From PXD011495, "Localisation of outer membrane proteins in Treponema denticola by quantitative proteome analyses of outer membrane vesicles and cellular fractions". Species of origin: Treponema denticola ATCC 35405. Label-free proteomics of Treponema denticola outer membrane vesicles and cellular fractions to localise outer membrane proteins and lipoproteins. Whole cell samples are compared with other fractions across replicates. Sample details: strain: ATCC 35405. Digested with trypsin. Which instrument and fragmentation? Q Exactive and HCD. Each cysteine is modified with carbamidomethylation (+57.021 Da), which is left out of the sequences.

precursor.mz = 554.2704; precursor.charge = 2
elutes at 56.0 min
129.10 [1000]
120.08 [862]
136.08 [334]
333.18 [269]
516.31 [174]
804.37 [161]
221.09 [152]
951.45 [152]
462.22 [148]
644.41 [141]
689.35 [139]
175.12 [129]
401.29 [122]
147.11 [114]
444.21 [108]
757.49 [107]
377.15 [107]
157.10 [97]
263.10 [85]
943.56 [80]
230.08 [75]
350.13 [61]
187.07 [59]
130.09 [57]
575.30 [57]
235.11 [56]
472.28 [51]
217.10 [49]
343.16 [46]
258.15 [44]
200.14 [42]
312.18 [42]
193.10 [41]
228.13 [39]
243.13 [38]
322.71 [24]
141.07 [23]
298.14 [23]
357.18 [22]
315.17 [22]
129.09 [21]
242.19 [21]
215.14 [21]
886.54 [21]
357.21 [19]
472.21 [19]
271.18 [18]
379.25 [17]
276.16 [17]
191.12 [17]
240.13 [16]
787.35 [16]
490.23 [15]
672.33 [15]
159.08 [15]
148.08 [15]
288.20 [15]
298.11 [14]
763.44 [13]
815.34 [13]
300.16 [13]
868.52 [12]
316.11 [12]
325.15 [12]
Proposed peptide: GVFDNLEGEK
Chance of being right: 0.99
Mods: none; Calculated mass: 1106.5244 Da; Error: +1.7 ppm; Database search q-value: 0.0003; Protein: Pyruvate ferredoxin/flavodoxin oxidoreductase family protein (TDE_0665, Q73PY0); Residues: 386-395; Measured neutral mass: 1106.526 Da
Marked peaks:
129.10 [1000] (a2)
120.08 [862] (immonium F)
136.08 [334] (unknown)
333.18 [269] (y3)
516.31 [174] (unknown)
804.37 [161] (y7)
221.09 [152] (unknown)
951.45 [152] (y8)
462.22 [148] (y4)
644.41 [141] (unknown)
689.35 [139] (y6)
175.12 [129] (unknown)
401.29 [122] (unknown)
147.11 [114] (y1)
444.21 [108] (y4-H2O)
757.49 [107] (unknown)
377.15 [107] (internal FDN)
157.10 [97] (b2)
263.10 [85] (internal FD)
943.56 [80] (unknown)
230.08 [75] (internal DN)
350.13 [61] (unknown)
187.07 [59] (internal EG)
130.09 [57] (y1-NH3)
575.30 [57] (y5)
235.11 [56] (internal FD-CO)
472.28 [51] (unknown)
217.10 [49] (unknown)
343.16 [46] (internal DNL)
258.15 [44] (y2-H2O)
200.14 [42] (internal NL-CO)
312.18 [42] (unknown)
193.10 [41] (unknown)
228.13 [39] (internal NL)
243.13 [38] (internal LE)
322.71 [24] (unknown)
141.07 [23] (unknown)
298.14 [23] (unknown)
357.18 [22] (internal NLE)
315.17 [22] (y3-H2O)
129.09 [21] (unknown)
242.19 [21] (unknown)
215.14 [21] (internal LE-CO)
886.54 [21] (unknown)
357.21 [19] (unknown)
472.21 [19] (unknown)
271.18 [18] (unknown)
379.25 [17] (unknown)
276.16 [17] (y2)
191.12 [17] (unknown)
240.13 [16] (unknown)
787.35 [16] (y7-NH3)
490.23 [15] (internal FDNL)
672.33 [15] (y6-NH3)
159.08 [15] (internal EG-CO)
148.08 [15] (unknown)
288.20 [15] (unknown)
298.11 [14] (internal EGE-H2O)
763.44 [13] (unknown)
815.34 [13] (unknown)
300.16 [13] (internal LEG)
868.52 [12] (unknown)
316.11 [12] (internal EGE)
325.15 [12] (unknown)
Apparently also in the isolation window: YGELKDILR, charge 2, m/z 553.81; its peaks: y1 175.12, b2 221.09, y2 288.20, b3 350.13, y3 401.29, y4 516.31, y5 644.41, y6 757.49, y7 886.54, y8 943.56